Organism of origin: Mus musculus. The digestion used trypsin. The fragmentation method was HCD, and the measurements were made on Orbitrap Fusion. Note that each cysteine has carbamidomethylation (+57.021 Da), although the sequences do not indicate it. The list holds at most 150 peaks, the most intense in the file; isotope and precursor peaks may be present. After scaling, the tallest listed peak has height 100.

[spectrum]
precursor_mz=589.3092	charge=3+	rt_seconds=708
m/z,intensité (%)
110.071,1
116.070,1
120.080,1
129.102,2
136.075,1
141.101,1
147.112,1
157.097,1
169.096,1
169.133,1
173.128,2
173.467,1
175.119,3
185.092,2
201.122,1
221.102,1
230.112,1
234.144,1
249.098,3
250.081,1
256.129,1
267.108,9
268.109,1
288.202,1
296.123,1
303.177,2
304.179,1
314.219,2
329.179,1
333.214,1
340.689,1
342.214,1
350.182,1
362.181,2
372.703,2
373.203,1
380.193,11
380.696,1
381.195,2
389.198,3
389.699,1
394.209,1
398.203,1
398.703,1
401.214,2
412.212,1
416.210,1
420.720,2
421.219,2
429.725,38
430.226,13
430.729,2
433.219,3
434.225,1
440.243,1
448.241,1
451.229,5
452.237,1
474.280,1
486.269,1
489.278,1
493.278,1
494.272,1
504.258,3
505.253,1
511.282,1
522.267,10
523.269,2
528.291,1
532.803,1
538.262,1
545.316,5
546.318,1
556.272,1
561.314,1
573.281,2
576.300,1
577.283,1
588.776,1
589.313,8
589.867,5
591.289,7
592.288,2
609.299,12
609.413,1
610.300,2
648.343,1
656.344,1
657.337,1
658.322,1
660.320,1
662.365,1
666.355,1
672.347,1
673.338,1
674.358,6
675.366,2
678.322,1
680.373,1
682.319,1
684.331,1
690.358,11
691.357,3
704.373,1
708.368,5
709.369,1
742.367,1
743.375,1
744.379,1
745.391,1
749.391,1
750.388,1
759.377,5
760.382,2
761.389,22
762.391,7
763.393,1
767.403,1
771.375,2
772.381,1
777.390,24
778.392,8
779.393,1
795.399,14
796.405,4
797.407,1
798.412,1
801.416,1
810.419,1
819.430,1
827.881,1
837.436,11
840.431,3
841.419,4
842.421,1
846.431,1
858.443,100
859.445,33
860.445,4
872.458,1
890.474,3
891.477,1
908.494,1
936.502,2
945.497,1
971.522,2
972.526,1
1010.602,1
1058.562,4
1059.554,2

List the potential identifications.
EHIAASVSIPSEK[GG]QR - very strong

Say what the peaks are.
mz,ion
175.119,y1
303.177,y2
545.316,y3
674.358,y4
761.389,y5
858.443,y6
429.725,y6^2+
971.522,y7
486.269,y7^2+
1058.562,y8
267.108,b2
380.193,b3
451.229,b4
522.267,b5
609.299,b6
708.368,b7
795.399,b8
398.203,b8^2+
528.291,y3-17
656.344,y4-18
657.337,y4-17
743.375,y5-18
840.431,y6-18
841.419,y6-17
420.720,y6-18^2+
249.098,b2-18
362.181,b3-18
433.219,b4-18
504.258,b5-18
591.289,b6-18
690.358,b7-18
777.390,b8-18
389.198,b8-18^2+
890.474,b9-18
494.272,b10-18^2+
680.373,a7
767.403,a8
589.313,prec^3+
157.097,int. PS-28
173.128,int. SI-28
185.092,int. PS
201.122,int. SI
230.112,int. AAS
329.179,int. AASV
556.272,int. PSEK[GG]
684.331,int. PSEK[GG]Q
110.071,imm H
268.109,b2 iso1
304.179,y2 iso1
381.195,b3 iso1
389.699,b8-18^2+ iso1
398.703,b8^2+ iso1
430.226,y6^2+ iso1
430.729,y6^2+ iso2
434.225,b4-18 iso1
452.237,b4 iso1
523.269,b5 iso1
546.318,y3 iso1
592.288,b6-18 iso1
610.300,b6 iso1
675.366,y4 iso1
691.357,b7-18 iso1
709.369,b7 iso1
744.379,y5-18 iso1
762.391,y5 iso1
763.393,y5 iso2
778.392,b8-18 iso1
779.393,b8-18 iso2
796.405,b8 iso1
797.407,b8 iso2
798.412,b8 iso3
842.421,y6-17 iso1
859.445,y6 iso1
860.445,y6 iso2
891.477,b9-18 iso1
972.526,y7 iso1

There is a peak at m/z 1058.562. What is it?
m/z 1058.562 is y8: the last 8 residues (SIPSEKQR), charge 1+.

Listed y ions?
y1, y2, y3, y4, y5, y6, y7 and y8.

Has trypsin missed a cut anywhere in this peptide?
None were missed.

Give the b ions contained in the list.
b2, b3, b4, b5, b6, b7 and b8.